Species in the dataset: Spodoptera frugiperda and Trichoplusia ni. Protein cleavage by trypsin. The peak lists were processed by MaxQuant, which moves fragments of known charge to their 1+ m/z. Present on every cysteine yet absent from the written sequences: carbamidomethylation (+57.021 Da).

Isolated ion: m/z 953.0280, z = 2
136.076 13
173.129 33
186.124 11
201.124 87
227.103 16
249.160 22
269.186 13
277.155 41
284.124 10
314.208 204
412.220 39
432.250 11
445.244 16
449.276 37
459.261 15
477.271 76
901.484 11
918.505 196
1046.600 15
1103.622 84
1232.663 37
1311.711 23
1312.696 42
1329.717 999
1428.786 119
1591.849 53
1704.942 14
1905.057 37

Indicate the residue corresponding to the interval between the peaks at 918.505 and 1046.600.
For a gap of 128.095, the match is lysine (K), with residue mass 128.095.

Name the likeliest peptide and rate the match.
SILYVPEGKPGLFELSR
Probability correct: 99%

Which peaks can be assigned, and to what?
136.076 = immonium Y; 173.129 = a2; 186.124 = internal GK; 201.124 = b2; 227.103 = internal PE; 249.160 = internal LY-28; 277.155 = internal LY; 284.124 = internal PEG; 314.208 = b3; 412.220 = internal PEGK; 449.276 = a4; 459.261 = b4-18; 477.271 = b4; 901.484 = y8-17; 918.505 = y8; 1046.600 = y9; 1103.622 = y10; 1232.663 = y11; 1311.711 = y12-18; 1312.696 = y12-17; 1329.717 = y12; 1428.786 = y13; 1591.849 = y14; 1704.942 = y15; 1905.057 = parent

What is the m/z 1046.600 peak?
m/z 1046.600 is due to y9, that is, the last 9 residues (KPGLFELSR), charge 1+.

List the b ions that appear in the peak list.
b2, b3 and b4.

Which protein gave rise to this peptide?
Heat shock protein 75 kDa, mitochondrial (LOC113508241, A0A7E5X1F1, Trichoplusia ni), residues 335 to 351.